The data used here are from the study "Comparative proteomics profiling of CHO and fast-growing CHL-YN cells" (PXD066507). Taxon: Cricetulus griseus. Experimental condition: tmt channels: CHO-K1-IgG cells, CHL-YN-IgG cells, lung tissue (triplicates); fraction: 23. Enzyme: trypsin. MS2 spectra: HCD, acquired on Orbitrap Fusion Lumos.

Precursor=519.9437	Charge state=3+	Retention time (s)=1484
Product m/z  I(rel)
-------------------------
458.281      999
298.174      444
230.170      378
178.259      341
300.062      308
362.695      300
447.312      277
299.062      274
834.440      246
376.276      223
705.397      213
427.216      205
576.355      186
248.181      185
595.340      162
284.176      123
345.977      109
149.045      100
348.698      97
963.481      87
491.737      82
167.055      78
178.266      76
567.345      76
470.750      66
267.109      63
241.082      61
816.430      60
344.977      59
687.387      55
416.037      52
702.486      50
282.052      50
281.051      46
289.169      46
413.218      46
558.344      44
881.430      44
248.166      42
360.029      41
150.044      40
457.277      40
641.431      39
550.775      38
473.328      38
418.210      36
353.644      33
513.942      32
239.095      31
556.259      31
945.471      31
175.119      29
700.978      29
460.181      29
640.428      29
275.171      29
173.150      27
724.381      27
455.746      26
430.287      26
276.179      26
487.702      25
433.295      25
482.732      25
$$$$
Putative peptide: [+229.1629]-K[+100.0160]HEEEEAK[+229.1629]
Reliability: 0.90
Alternatives: none close
Share of listed intensity explained: 62%
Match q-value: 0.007
Protein: Proteasome subunit alpha type (Psma4, G3H0C2)
Location: 239-246
Precursor neutral mass: 1556.809 Da
Peak assignments: 376.276 [y1] | 447.312 [y2] | 576.355 [y3] | 705.397 [y4] | 834.440 [y5] | 963.481 [y6] | 550.775 [y7^2] | 458.281 [b1] | 595.340 [b2] | 298.174 [b2^2] | 724.381 [b3] | 362.695 [b3^2] | 427.216 [b4^2] | 491.737 [b5^2] | 556.259 [b6^2] | 558.344 [y3-18] | 687.387 [y4-18] | 816.430 [y5-18] | 945.471 [y6-18] | 289.169 [b2-18^2] | 418.210 [b4-18^2] | 482.732 [b5-18^2] | 430.287 [a1] | 567.345 [a2] | 513.942 [precursor-18^3] | 267.109 [int HE] | 230.170 [whole tag]